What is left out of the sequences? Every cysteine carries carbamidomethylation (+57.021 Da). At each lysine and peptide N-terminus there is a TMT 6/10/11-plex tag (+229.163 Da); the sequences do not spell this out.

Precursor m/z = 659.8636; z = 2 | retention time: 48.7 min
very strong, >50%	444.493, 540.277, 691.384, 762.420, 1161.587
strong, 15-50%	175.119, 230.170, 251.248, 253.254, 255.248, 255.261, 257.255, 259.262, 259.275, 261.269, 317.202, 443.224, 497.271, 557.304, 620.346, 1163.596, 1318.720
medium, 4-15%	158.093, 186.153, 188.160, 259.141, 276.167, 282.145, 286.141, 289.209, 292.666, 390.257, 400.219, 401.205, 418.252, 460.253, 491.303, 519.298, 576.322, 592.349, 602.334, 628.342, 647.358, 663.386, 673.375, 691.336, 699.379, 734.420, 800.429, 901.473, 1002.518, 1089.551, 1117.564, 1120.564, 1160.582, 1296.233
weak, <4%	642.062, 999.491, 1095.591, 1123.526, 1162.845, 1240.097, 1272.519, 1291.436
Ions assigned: y1 +R = 175.12 | y2 +T = 276.17 | y4 +PS = 460.25 | y5 +P = 557.30 | y6 +A = 628.34 | y7 +A = 699.38 | y8 +T = 800.43 | y9 +T = 901.47 | y10 +T = 1002.52 | b1 +S = 317.20 | b2 +T = 418.25 | b3 +T = 519.30 | b4 +T = 620.35 | b5 +A = 691.38 | b6 +A = 762.42 | y1-NH3 = 158.09 | y2-NH3 = 259.14 | y4-NH3 = 443.22 | y5-NH3 = 540.28 | b4-H2O = 602.33 | b5-H2O = 673.38 | a1 = 289.21 | a2 = 390.26 | a3 = 491.30 | a4 = 592.35 | a5 = 663.39 | a6 = 734.42 | precursor = 1318.72 | int. PPS = 282.15 | int. PST = 286.14 | cleaved tag = 230.17
First choice: STTTAAPPSTR, almost certain, 99%
PTMs: only the fixed ones; Formula: C52[13C]4H96N15[15N]O20; Theoretical neutral mass: 1317.7091 Da; Matched intensity: 45%; Bonds covered: 9 of 10; From protein: Tectonic-2 (MGAL_10B065050, A0A8B6GDS9); Protein's organism: Mytilus galloprovincialis; Neutral mass: 1317.713 Da; Order not shown by the fragments: P8-S9

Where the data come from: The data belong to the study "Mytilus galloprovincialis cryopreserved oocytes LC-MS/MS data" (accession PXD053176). Sampled organism(s): Mytilus galloprovincialis. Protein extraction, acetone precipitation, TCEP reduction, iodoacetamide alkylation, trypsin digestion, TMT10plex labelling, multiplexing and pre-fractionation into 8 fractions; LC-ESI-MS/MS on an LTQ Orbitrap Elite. Sample details: material: oocytes; multiplexed conditions: seawater control, DMSO 1.5 M, ethylene glycol 1.5 M, each cryoprotectant with flash freezing or monitored slow freezing; fraction: 3. Protease: trypsin. What were the spectra measured on? LTQ Orbitrap Elite.